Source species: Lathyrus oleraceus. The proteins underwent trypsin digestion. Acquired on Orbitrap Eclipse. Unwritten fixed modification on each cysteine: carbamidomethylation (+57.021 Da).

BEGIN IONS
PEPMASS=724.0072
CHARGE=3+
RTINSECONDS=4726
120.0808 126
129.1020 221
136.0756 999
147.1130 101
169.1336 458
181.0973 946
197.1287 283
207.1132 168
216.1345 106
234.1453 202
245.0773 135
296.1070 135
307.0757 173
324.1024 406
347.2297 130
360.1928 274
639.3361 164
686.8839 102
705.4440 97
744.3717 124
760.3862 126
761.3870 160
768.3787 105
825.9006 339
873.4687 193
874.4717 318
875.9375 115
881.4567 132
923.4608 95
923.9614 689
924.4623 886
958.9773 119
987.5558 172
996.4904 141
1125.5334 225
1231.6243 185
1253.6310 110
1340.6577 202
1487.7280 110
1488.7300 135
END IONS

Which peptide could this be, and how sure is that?
1. YCPVYFSKEDLEYELSK: 99%

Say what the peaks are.
- imm. F, 120.08
- y1-H2O, 129.10
- imm. Y, 136.08
- y1, 147.11
- int(PV-CO), 169.13
- int(PV), 197.13
- y2-H2O, 216.13
- y2, 234.15
- int(ED), 245.08
- a2, 296.11
- b2, 324.10
- y3, 347.23
- int(PVY), 360.19
- y5, 639.34
- y12 2+, 744.37
- y6, 768.38
- y13 2+, 825.90
- y7, 881.46
- y15 2+, 923.96
- y15 2+ M+1, 924.46
- y8, 996.49
- y9, 1125.53
- y10, 1253.63
- y11, 1340.66
- y12, 1487.73
- y12 M+1, 1488.73

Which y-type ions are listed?
y1, y2, y3, y5, y6, y7, y8, y9, y10, y11, y12, y13 and y15.

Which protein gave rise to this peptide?
Protein TIC 22, chloroplastic (TIC22, Q9ZST9, Pisum sativum), residues 180 to 196.

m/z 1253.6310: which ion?
The peak at m/z 1253.6310 is assigned to y10, which represents the last 10 residues (KEDLEYELSK), charge 1+.

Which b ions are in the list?
b2.